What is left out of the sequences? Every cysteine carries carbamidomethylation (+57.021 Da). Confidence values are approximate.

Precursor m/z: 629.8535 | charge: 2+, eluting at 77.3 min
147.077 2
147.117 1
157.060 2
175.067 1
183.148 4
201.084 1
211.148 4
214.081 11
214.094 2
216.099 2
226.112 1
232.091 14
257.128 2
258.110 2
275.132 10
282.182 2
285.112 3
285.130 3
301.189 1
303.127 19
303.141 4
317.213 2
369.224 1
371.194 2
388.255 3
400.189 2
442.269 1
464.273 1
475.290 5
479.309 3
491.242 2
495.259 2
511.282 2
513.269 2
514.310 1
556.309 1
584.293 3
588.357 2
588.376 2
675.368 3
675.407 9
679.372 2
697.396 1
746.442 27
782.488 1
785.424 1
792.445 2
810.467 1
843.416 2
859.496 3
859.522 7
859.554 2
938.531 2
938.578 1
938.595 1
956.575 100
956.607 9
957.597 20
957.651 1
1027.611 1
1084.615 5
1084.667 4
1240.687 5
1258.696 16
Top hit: SSGAPLASISAGLK
ID confidence: 99%
Mods: none
Bond coverage: 10 of 13
Residues the ladder does not order: G12-K14
Peaks accounted for: a2 147.077 | b2-H2O 157.060 | b3-H2O 214.081 | internal-SGA 216.099 | b3 232.091 | a4 275.132 | internal-APL 282.182 | b4 303.127 | y3 317.213 | y4 388.255 | b5 400.189 | y5 475.290 | b6-H2O 495.259 | b6 513.269 | y11++ 514.310 | a7 556.309 | b7 584.293 | y6 588.376 | y7 675.407 | y8 746.442 | y9 859.522 | y10-H2O 938.578 | y10 956.575 | y11 1027.611 | y12 1084.615 | parent 1258.696

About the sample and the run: The biological material was derived from Fasciola hepatica. Recorded for this sample: material: extracellular vesicles from excretory-secretory products; time: adult stage, 5 h culture; extract: gravity flow dialysis isolation. Enzyme used for proteolysis: trypsin.